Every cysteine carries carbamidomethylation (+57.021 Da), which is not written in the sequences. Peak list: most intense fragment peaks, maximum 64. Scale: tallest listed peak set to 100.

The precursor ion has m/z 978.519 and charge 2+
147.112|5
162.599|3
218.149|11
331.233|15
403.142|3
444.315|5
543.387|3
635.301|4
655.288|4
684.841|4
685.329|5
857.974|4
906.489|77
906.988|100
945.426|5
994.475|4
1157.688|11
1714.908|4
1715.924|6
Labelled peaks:
  147.112 y1
  218.149 y2
  331.233 y3
  444.315 y4
  543.387 y5
  1157.688 y10
  1714.908 y15
  857.974 y15^2
  906.489 y16^2
  655.288 int. PPMTNN
  906.988 y16^2 iso1
  1715.924 y15 iso1
Proposed peptides:
- GSPPMTNNPLEQFVILAK (high, 90%)
Mods: none
Theoretical neutral mass: 1955.0186 Da
Explained intensity: 90%
From protein: PCI domain-containing protein (NEZAVI_LOCUS7352, A0A9P0H944)
Species: Nezara viridula
Observed mass: 1955.023 Da
Residues whose order the peaks leave open: G1-S2, P4-N8, P9-F13

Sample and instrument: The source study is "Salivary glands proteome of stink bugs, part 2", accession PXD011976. Sampled organism(s): Nezara viridula. Conditions of this sample: material: salivary glands; sex and stage: mature female; extract: soluble protein extract, trypsin digest. Proteolysis: trypsin. Analysis was carried out on Q Exactive Plus.